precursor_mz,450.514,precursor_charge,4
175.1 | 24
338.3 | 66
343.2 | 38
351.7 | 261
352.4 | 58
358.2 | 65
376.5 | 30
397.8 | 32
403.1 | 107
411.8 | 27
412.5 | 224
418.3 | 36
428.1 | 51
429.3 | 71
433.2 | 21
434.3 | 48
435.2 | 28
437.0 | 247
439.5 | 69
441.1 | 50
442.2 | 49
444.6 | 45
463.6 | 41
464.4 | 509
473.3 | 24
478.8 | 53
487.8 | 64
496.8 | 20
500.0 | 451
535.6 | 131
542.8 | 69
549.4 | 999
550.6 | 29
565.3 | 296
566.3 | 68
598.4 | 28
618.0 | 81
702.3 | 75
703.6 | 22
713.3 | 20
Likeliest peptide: [TMT6plex]-K[TMT6plex]QPDAVHNIYR (99%)
Modifications: a TMT 6/10/11-plex tag on the N-terminus and a TMT 6/10/11-plex tag on K1
Elemental formula: C75[13C]8H133N21[15N]2O21
Matched intensity: 72%
From protein: Oxysterol-binding protein-related protein 1 (OSBPL1A, Q9BXW6)
Position in protein: 268-278
Precursor neutral mass: 1798.027 Da
Stretches of unproven order: K1-D4, N8-I9
Ion assignments:
175.1,y1
338.3,y2
351.7,y5++
412.5,b7+++
433.2,y3-H2O
437.0,y7++
464.4,b4++
500.0,b5++
549.4,b6++
565.3,y4
566.3,y4 13C
618.0,b7++
702.3,y5

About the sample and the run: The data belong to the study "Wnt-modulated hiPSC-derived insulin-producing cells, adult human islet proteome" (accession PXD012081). Organism of origin: Homo sapiens. Sample conditions: run type: fraction series; material: hiPSC-derived pancreatic endocrine cells and adult pancreatic islets (mixed in TMT pool); extract: basic pH reversed-phase peptide fraction. Proteolysis: trypsin. Tandem mass spectra were obtained on Orbitrap Fusion by means of CID fragmentation. Expect fragment mass errors of up to 0.5 m/z.